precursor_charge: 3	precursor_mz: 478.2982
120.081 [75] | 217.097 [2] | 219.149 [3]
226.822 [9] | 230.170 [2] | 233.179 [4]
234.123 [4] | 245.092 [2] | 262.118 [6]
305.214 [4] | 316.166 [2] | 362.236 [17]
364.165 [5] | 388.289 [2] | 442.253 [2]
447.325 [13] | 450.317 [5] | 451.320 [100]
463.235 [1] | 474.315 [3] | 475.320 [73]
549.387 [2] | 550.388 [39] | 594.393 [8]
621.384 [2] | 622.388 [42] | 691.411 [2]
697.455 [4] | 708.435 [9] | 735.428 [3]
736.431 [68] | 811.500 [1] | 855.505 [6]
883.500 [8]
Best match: [TMTpro]-GLFNFVK[TMTpro] (99%)
Chemical formula: C57[13C]14H111N11[15N]4O15
Calculated mass: 1431.8735 Da
Cleavages seen: 6 of 6
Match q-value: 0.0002
Peak assignments: {"120.081": "F immonium", "234.123": "internal-FN-CO", "262.118": "internal-FN", "305.214": "cleaved tag", "362.236": "b1", "447.325": "a2", "451.320": "y1", "475.320": "b2", "550.388": "y2", "594.393": "a3", "622.388": "b3", "697.455": "y3", "708.435": "a4", "736.431": "b4", "811.500": "y4", "855.505": "a5", "883.500": "b5"}

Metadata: For digestion, trypsin was used. The measurements were made on Orbitrap Fusion Lumos.